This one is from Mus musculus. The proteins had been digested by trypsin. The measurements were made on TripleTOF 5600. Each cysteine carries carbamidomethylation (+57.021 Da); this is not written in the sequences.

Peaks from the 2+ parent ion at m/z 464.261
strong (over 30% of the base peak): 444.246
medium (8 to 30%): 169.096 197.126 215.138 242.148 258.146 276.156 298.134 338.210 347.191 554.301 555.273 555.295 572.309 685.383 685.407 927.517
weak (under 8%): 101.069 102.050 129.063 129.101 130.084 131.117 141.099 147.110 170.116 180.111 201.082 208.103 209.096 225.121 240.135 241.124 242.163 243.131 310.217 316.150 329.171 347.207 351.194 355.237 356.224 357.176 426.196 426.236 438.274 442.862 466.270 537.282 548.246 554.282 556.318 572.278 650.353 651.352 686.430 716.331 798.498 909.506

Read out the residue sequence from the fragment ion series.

Precursor record: m/z 464.261 | charge 2+ | neutral mass 926.507 Da.

Take water plus a proton (19.018) as the start and read the y series from the C-terminus:
y1 147.110: +128.092 = K
y2 276.156: +129.046 = E
y3 347.191: +71.035 = A
y4 444.246: +97.055 = P
y5 572.309: +128.063 = Q
y6 685.383: +113.074 = L/I
MH+ exceeds the last y ion by 242.13, corresponding to a mass that would fit E + L/I, or K + N

b ions, from the N-terminus, starting at a proton (1.007):
b2 243.131: +242.124 = a mass that would fit E + L/I, or K + N
b3 356.224: +113.093 = L/I

So far the sequence reads <gap 242.124>LQPAEK, with masses in place of the unread parts. Each L may be isoleucine.

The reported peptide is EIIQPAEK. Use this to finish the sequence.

242.124: EI, 242.127 by calculation
Peptide mass: 926.507 Da (calculated).

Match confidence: very strong, 99%
Assigned peaks: [(129.101, "y1-H2O"), (130.084, "y1-NH3"), (147.110, "y1"), (169.096, "internal PA"), (215.138, "a2"), (225.121, "b2-H2O"), (242.148, "internal IQ"), (243.131, "b2"), (258.146, "y2-H2O"), (276.156, "y2"), (338.210, "b3-H2O"), (347.191, "y3"), (356.224, "b3"), (426.196, "internal QPAE"), (426.236, "y4-H2O"), (444.246, "y4"), (466.270, "b4-H2O"), (554.301, "y5-H2O"), (555.273, "y5-NH3"), (572.309, "y5"), (685.383, "y6"), (927.517, "precursor")]